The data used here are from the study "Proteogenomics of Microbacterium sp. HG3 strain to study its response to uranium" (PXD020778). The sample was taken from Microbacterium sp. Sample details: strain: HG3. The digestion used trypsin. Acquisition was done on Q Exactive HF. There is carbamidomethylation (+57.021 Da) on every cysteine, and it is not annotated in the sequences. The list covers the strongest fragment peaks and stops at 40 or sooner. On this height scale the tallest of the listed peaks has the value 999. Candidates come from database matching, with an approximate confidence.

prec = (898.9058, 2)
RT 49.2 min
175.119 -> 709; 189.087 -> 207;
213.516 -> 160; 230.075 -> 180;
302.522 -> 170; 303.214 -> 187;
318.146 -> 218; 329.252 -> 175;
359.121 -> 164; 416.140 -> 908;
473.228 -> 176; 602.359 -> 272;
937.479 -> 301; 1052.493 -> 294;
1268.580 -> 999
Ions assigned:
- 175.119: y1 +R
- 303.214: y2 +K
- 602.359: y5 +LGE
- 937.479: y8 +YGD
- 1052.493: y9 +D
- 1268.580: y11 +SE
- 359.121: b3 +[Acetyl]-SND
- 416.140: b4 +G
- 230.075: int(ND)
Suggested sequence: [Acetyl]-SNDGLSEDYGDLGEKR
ID confidence: 90%
Other contenders: none in contention
Modified residues: acetylation on the N-terminus
Monoisotopic mass: 1795.7861 Da
Backbone bonds with an ion: 8 of 15
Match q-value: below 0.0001